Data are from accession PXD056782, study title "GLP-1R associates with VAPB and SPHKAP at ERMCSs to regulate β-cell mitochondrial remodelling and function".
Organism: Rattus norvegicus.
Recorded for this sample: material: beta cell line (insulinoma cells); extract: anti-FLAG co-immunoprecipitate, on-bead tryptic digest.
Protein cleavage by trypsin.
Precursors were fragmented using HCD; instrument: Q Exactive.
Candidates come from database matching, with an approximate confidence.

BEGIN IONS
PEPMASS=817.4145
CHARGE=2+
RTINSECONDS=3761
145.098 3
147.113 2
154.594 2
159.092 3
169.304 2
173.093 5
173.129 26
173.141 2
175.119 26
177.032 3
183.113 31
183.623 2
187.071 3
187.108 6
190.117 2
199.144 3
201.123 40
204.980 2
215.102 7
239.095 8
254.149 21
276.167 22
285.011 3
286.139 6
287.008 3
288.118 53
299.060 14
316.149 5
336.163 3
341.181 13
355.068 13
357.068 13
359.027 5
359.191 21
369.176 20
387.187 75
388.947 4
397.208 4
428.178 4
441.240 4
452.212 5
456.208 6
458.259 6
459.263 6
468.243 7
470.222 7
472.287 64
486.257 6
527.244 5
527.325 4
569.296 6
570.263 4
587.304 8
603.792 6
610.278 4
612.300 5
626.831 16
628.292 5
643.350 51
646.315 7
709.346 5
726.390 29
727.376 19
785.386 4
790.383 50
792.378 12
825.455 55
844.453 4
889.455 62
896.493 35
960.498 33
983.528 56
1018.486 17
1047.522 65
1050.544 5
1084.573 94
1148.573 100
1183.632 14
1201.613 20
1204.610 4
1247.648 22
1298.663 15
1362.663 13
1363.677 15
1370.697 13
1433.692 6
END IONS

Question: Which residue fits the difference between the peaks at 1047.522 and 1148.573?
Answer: The peaks are 101.051 apart, matching threonine (T) with residue mass 101.048.

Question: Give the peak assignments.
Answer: y1 at 175.12, y2 at 276.17, y4 at 472.29, y6 at 643.35, y7 at 790.38, y8 at 889.46, y9 at 960.50, y10 at 1047.52, y11 at 1148.57, y12 at 1247.65, y13 at 1362.66, y14 at 1433.69, b2 at 201.12, b4 at 387.19, b5 at 486.26, b6 at 587.30, y7-CH4SO at 726.39, y8-CH4SO at 825.46, y9-CH4SO at 896.49, y10-CH4SO at 983.53, y11-CH4SO at 1084.57, y13-CH4SO at 1298.66, b2-H2O at 183.11, b3-H2O at 254.15, b4-H2O at 369.18, b5-H2O at 468.24, b6-H2O at 569.30, a2 at 173.13, a4 at 359.19, a5 at 458.26, TA-CO internal at 145.10, TA internal at 173.09, AD internal at 187.07, DV-CO internal at 187.11, DV internal at 215.10, ADV internal at 286.14, TAD internal at 288.12, DVT internal at 316.15, y13 isotope at 1363.68

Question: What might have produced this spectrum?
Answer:
- VTADVTSAVM[Oxidation]GNPVTR - firm, 99%

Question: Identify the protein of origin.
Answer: SCY1-like protein 2 (Scyl2, A0A0G2JVC2), residues 15 to 30 (not unique: other genes encoding it, 1).

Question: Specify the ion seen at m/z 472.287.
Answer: At m/z 472.287 the ion is y4, which denotes the last 4 residues (PVTR), charge 1+.